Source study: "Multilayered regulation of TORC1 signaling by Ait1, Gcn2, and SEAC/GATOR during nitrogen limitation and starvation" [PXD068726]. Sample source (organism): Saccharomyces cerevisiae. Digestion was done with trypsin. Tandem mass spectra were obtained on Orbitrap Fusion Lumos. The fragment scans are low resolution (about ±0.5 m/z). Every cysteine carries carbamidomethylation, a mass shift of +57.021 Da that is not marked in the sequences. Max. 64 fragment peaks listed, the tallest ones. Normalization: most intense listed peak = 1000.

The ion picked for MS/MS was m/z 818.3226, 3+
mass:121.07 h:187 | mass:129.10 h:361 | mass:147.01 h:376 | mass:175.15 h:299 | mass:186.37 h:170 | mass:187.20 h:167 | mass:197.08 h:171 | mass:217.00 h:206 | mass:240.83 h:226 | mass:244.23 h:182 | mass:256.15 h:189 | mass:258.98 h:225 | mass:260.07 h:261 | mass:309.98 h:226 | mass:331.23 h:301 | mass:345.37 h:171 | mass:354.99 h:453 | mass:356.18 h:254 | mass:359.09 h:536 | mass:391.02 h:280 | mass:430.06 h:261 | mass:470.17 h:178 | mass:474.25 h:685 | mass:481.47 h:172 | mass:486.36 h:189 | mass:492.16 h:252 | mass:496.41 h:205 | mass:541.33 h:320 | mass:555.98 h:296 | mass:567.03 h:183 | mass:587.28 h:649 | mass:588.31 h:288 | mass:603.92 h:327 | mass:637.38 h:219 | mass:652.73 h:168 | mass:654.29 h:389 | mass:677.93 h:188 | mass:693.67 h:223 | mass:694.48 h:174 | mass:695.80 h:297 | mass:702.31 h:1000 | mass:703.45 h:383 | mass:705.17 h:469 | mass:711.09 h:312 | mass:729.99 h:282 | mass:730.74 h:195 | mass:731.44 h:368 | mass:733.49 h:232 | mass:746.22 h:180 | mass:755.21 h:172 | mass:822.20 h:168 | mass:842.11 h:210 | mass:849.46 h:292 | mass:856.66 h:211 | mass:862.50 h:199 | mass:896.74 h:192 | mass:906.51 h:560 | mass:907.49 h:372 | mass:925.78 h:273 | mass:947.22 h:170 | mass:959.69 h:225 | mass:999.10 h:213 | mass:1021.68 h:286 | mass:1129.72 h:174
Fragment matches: 175.15: y1, 258.98: b2, 359.09: y3, 474.25: y4, 587.28: y5, 588.31: y5 13C, 702.31: y6, 703.45: y6 13C, 849.46: y7, 906.51: y8, 907.49: y8 13C, 999.10: b17-98(2+), 1021.68: y9
Suggested sequence: EENFEENS[+79.9663]EDEDGFDLDALR [probable, 90%]
Mods: phosphorylation on S8
Chemical formula: C98H142N25O47P
Calculated monoisotopic mass: 2451.9228 Da
Backbone bonds with an ion: 9 of 19
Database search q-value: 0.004
Source protein: Protein SDA1 (SDA1, P53313)
Protein positions: 271-290
Organism: Saccharomyces cerevisiae
Stretches of unproven order: N3-E11, A18-L19